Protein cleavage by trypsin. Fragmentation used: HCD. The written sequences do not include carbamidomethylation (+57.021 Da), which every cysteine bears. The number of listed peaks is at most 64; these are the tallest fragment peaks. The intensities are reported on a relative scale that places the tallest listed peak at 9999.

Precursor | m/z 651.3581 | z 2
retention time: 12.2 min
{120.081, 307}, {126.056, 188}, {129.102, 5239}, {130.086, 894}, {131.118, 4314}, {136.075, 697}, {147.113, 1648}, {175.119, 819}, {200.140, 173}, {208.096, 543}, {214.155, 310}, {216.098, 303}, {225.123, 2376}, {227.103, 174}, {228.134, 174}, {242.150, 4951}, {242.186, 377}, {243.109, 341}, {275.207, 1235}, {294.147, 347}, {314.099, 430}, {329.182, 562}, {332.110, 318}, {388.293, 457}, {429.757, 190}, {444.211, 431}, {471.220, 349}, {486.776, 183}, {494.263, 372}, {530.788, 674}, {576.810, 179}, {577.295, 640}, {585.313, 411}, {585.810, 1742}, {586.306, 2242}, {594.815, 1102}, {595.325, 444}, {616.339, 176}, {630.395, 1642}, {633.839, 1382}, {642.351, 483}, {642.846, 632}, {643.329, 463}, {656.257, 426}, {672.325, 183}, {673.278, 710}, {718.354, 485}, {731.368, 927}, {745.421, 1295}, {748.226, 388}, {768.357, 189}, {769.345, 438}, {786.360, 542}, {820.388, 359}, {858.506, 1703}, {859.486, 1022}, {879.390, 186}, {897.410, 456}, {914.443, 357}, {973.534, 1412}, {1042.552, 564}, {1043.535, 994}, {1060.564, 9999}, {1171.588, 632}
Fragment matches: {"147.113": "y1", "275.207": "y2", "388.293": "y3", "630.395": "y5", "745.421": "y6", "858.506": "y7", "429.757": "y7^2+", "973.534": "y8", "1060.564": "y9", "530.788": "y9^2+", "594.815": "y10^2+", "242.150": "b2", "329.182": "b3", "444.211": "b4", "672.325": "b6", "786.360": "b7", "129.102": "y1-H2O", "130.086": "y1-NH3", "1042.552": "y9-H2O", "1043.535": "y9-NH3", "1171.588": "y10-NH3", "585.810": "y10-H2O^2+", "586.306": "y10-NH3^2+", "225.123": "b2-NH3", "768.357": "b7-H2O", "769.345": "b7-NH3", "214.155": "a2", "642.351": "precursor-H2O^2+", "642.846": "precursor-NH3^2+", "216.098": "internal-QS", "242.186": "internal-IK", "243.109": "internal-NQ", "471.220": "internal-LDNQ"}
Putative IDs:
1) LQSDLDNQIKK (very high, 99%)
PTMs: none
Chemical formula: C55H96N16O20
Mass error: +2.3 ppm
Intensity explained: 72%
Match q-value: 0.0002
Order not fixed by the main ion series: none